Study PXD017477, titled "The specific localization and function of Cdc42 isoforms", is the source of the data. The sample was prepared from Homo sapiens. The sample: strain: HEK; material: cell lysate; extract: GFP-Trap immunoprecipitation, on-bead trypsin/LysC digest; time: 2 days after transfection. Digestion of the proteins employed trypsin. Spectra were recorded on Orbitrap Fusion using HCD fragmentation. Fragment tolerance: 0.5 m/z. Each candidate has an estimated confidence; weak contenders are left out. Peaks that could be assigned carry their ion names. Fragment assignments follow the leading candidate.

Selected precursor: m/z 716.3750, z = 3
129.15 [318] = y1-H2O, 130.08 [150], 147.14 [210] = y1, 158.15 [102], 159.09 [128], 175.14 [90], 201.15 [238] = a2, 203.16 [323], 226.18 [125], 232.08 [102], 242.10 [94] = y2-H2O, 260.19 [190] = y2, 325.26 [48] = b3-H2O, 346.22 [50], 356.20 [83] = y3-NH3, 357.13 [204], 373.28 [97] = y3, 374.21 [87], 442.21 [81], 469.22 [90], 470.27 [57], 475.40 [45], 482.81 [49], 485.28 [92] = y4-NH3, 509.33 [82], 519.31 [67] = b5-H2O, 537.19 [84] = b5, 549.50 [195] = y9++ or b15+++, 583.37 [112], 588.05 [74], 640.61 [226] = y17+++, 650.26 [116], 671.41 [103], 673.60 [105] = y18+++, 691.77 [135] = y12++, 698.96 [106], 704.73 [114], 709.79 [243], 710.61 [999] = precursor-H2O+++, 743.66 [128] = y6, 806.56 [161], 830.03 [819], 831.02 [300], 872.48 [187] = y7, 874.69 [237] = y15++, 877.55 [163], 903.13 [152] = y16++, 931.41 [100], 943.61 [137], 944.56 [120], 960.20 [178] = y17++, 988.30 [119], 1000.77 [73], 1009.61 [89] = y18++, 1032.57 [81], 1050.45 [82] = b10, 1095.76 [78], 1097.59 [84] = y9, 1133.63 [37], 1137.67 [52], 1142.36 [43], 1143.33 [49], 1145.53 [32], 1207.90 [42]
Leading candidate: EVNGHEVGNNPKELQELLK [0.99]
PTMs: none
Molecular formula: C92H151N27O32
Theoretical neutral mass: 2146.1018 Da
Matched intensity: 46%
Cleavages seen: 12 of 18
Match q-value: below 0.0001
Protein's organism: Homo sapiens
Neutral mass: 2146.103 Da
Stretches of unproven order: E6-V7, G8-N10, P11-K12, L14-E16